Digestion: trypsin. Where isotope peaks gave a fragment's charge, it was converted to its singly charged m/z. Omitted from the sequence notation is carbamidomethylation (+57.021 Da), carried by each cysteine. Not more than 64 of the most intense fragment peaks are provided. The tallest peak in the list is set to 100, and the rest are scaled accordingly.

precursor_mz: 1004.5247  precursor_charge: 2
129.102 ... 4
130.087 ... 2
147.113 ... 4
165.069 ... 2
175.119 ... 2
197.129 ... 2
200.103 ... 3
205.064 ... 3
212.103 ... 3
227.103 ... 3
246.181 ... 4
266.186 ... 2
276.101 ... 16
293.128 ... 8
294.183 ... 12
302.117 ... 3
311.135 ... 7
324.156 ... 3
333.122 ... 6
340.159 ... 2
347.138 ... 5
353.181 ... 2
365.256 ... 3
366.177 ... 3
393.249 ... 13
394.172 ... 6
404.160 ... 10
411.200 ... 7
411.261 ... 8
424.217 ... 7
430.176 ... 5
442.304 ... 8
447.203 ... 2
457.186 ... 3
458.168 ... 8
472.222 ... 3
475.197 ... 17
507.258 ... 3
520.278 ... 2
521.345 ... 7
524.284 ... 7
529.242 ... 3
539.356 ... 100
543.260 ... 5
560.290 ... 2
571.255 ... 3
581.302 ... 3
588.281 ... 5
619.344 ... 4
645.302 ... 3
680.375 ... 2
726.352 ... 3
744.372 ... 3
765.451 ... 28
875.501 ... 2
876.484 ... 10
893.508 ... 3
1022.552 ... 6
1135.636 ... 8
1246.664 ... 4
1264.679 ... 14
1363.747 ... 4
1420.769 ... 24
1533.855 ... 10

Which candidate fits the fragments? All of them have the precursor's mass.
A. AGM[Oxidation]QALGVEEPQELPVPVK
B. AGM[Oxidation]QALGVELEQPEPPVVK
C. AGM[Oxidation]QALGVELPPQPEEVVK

It's B: AGM[Oxidation]QALGVELEQPEPPVVK.

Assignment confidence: 99%
Matched peaks:
| m/z | ion |
|---|---|
| 129.102 | y1-H2O |
| 130.087 | y1-NH3 |
| 147.113 | y1 |
| 197.129 | PV internal |
| 200.103 | QA internal |
| 205.064 | GM[Oxidation] internal |
| 212.103 | b3-CH4SO |
| 227.103 | PE internal |
| 246.181 | y2 |
| 276.101 | b3 |
| 294.183 | PPV internal |
| 324.156 | PEP internal |
| 333.122 | GM[Oxidation]Q internal |
| 340.159 | b4-CH4SO |
| 347.138 | M[Oxidation]QA internal |
| 393.249 | PPVV internal |
| 404.160 | b4 |
| 411.200 | b5-CH4SO |
| 442.304 | y4 |
| 447.203 | a5 |
| 457.186 | b5-H2O |
| 458.168 | b5-NH3 |
| 475.197 | b5 |
| 520.278 | PEPPV internal |
| 524.284 | b6-CH4SO |
| 539.356 | y5 |
| 560.290 | a6 |
| 571.255 | b6-NH3 |
| 581.302 | b7-CH4SO |
| 588.281 | b6 |
| 619.344 | PEPPVV internal |
| 645.302 | b7 |
| 680.375 | b8-CH4SO |
| 744.372 | b8 |
| 765.451 | y7 |
| 875.501 | y8-H2O |
| 876.484 | y8-NH3 |
| 893.508 | y8 |
| 1022.552 | y9 |
| 1135.636 | y10 |
| 1246.664 | y11-H2O |
| 1264.679 | y11 |
| 1363.747 | y12 |
| 1420.769 | y13 |
| 1533.855 | y14 |